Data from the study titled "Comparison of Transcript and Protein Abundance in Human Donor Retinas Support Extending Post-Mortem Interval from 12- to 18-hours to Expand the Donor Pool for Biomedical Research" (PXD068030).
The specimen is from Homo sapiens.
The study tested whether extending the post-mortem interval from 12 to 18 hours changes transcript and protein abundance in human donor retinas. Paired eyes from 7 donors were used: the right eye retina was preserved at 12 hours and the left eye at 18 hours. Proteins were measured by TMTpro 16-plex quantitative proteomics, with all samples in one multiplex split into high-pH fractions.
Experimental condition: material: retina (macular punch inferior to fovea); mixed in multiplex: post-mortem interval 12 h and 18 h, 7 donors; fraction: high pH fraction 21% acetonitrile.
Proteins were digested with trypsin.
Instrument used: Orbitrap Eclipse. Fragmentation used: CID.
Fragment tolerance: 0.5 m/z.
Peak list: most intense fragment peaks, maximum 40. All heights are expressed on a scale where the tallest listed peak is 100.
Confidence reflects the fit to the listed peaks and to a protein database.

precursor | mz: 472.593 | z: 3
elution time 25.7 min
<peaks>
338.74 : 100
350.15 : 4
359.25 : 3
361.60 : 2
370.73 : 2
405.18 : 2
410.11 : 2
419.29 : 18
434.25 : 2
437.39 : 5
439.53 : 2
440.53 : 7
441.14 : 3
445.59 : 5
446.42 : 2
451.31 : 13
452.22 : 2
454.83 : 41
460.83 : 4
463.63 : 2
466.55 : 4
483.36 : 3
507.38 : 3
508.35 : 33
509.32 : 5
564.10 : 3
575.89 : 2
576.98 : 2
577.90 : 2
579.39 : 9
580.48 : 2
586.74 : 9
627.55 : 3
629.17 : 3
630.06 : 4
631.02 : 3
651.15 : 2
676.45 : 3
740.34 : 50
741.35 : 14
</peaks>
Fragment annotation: 451.31 = y1; 508.35 = y2; 579.39 = y3; 676.45 = y4; 338.74 = y4 2+; 740.34 = b7; 370.73 = b7 2+; 419.29 = b8 2+; 454.83 = b9 2+; 452.22 = y1 isotope; 509.32 = y2 isotope; 580.48 = y3 isotope; 741.35 = b7 isotope
Suggested sequence: IHEATGMPAGK[+304.2071] (confident)
Mods: a TMTpro tag on K11
Intensity explained: 77%
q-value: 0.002
Source protein: Splicing factor 3A subunit 1 (SF3A1, Q15459)
Observed mass: 1414.757 Da
Order not fixed by the main ion series: I1-M7